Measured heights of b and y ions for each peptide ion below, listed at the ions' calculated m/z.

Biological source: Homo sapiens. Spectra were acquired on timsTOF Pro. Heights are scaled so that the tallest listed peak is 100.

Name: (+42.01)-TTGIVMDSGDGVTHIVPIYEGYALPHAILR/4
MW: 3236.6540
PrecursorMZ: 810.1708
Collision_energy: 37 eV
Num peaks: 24
288.203 7 y2+
305.195 42 y5++
353.722 65 y6++
401.287 44 y3+
410.264 40 y7++
445.782 52 y8++
472.324 31 y4+
527.314 36 y9++
555.825 40 y10++
609.383 13 y5+
620.346 54 y11++
701.878 14 y12++
706.436 100 y6+
806.946 38 y14++
819.520 15 y7+
856.480 21 y15++
890.557 32 y8+
1053.620 29 y9+
1064.517 33 b20++
1110.642 32 y10+
1167.634 7 y21++
1239.684 11 y11+
1402.748 14 y12+
1413.631 23 b14+

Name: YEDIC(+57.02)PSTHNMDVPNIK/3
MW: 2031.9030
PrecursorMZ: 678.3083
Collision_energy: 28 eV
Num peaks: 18
293.113 38 b2+
374.240 100 y3+
408.140 60 b3+
471.293 24 y4+
521.224 71 b4+
570.361 64 y5+
676.835 64 y12++
681.255 40 b5+
685.388 20 y6+
756.850 26 y13++
813.392 76 y14++
816.428 45 y7+
870.906 56 y15++
930.471 9 y8+
935.427 62 y16++
1067.530 32 y9+
1352.663 18 y12+
1562.625 29 b13+

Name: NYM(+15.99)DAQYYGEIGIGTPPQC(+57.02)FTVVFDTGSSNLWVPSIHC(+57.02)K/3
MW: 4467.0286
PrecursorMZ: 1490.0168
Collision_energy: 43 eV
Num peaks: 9
739.272 80 b6+
741.371 56 y6+
850.907 99 y15++
924.441 52 y16++
973.975 59 y17++
1026.519 33 y8+
1364.546 70 b11+
1388.665 30 y24++
1484.731 100 y13+

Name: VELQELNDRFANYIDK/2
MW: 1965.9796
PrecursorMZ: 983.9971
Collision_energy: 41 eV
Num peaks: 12
262.140 100 y2+
375.224 74 y3+
538.287 39 y4+
599.304 72 b5+
652.330 36 y5+
870.436 34 y7+
941.457 39 b8+
1097.559 18 b9+
1255.607 38 y10+
1315.664 20 b11+
1368.691 79 y11+
1592.770 18 b13+

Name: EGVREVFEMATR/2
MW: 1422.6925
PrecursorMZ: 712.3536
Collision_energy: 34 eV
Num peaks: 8
478.244 74 y4+
670.352 49 b6+
754.355 26 y6+
817.420 27 b7+
853.424 48 y7+
982.466 100 y8+
1148.541 50 b10+
1249.588 44 b11+

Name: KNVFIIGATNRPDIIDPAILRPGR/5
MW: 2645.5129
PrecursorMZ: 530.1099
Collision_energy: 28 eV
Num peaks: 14
329.193 18 y3+
356.235 30 y6++
440.280 100 y8++
485.294 9 y4+
489.282 22 b4+
554.335 27 y10++
598.378 4 y5+
602.366 24 b5+
610.877 26 y11++
711.462 32 y6+
716.917 14 y13++
772.472 3 b7+
879.552 21 y8+
902.513 10 y16++

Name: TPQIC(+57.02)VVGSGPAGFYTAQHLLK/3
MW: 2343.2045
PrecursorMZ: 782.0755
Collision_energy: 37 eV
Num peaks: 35
260.197 50 y2+
319.703 73 y5++
327.166 56 b3+
355.221 66 y6++
440.250 72 b4+
487.277 21 y8++
510.340 68 y4+
560.811 39 y9++
589.322 100 y10++
600.281 56 b5+
638.398 65 y5+
673.367 36 y12++
699.349 43 b6+
701.878 18 y13++
709.436 44 y6+
745.394 50 y14++
773.904 50 y15++
798.418 49 b7+
810.483 9 y7+
823.438 38 y16++
855.439 17 b8+
952.988 41 y18++
973.547 73 y8+
986.473 26 b19++
999.493 38 b10+
1009.530 40 y19++
1073.559 56 y20++
1120.615 20 y9+
1177.636 26 y10+
1224.604 23 b13+
1248.674 19 y11+
1345.726 8 y12+
1371.673 8 b14+
1402.748 15 y13+
1546.801 18 y15+

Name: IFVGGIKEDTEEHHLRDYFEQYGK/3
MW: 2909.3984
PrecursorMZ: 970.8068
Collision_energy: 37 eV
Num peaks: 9
261.160 97 b2+
474.271 76 b5+
587.355 72 b6+
715.450 16 b7+
728.359 100 b13++
934.430 81 y7+
1098.485 60 y17++
1276.096 57 y21++
1318.652 34 b12+

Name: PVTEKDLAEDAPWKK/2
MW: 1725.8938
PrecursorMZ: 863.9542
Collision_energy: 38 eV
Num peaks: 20
298.176 65 b3+
427.219 76 b4+
461.287 71 y3+
555.314 16 b5+
558.340 62 y4+
629.377 88 y5+
670.341 59 b6+
744.404 15 y6+
854.462 72 b8+
873.446 62 y7+
944.484 78 y8+
1057.568 79 y9+
1098.531 50 b10+
1169.568 16 b11+
1172.595 100 y10+
1266.621 69 b12+
1300.690 29 y11+
1452.701 19 b13+
1530.780 16 y13+
1629.848 15 y14+

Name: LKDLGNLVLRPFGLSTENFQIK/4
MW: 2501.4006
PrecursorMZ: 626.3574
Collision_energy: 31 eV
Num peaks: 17
377.727 100 b7++
427.261 69 b8++
440.232 69 y7++
535.324 83 y4+
561.853 14 b10++
641.362 70 b6+
649.367 83 y5+
712.425 25 b13++
754.446 32 b7+
768.967 89 b14++
778.409 54 y6+
853.514 13 b8+
879.457 41 y7+
966.489 55 y8+
966.598 46 b9+
1178.655 82 b21++
1423.842 13 b13+